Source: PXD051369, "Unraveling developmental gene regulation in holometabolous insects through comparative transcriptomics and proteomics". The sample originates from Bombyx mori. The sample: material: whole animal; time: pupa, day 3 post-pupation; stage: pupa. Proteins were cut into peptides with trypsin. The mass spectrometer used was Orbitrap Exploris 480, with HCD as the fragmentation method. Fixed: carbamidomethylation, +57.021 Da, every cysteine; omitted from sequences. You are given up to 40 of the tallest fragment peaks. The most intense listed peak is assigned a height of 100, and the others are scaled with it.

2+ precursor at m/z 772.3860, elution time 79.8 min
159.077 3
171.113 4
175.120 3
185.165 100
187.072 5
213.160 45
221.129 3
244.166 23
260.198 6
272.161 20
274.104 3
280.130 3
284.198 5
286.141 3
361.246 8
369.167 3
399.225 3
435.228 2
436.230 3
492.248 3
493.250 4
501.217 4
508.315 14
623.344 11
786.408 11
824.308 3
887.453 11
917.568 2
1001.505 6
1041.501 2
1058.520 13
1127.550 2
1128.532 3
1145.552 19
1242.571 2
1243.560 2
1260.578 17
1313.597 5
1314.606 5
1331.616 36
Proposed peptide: LVADSGNTYDFTLK (99%)
Backbone bonds with an ion: 11 of 13 | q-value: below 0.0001 | Protein: TSP C-terminal domain-containing protein (A0A8R2R0G2) | Residues: 1067-1080 | Species: Bombyx mori | Order not fixed by the main ion series: L1-V2, L13-K14
Assignments: int(AD-CO) 159.077; int(VA) 171.113; a2 185.165; int(AD) 187.072; b2 213.160; y2 260.198; int(ADS) 274.104; b3 284.198; int(VAD) 286.141; y3 361.246; b4 399.225; y7-H2O++ 435.228; y8-H2O++ 492.248; y4 508.315; y5 623.344; y6 786.408; y7 887.453; y8 1001.505; y9-NH3 1041.501; y9 1058.520; y10-H2O 1127.550; y10-NH3 1128.532; y10 1145.552; y11-H2O 1242.571; y11-NH3 1243.560; y11 1260.578; y12-H2O 1313.597; y12-H2O isotope 1314.606; y12 1331.616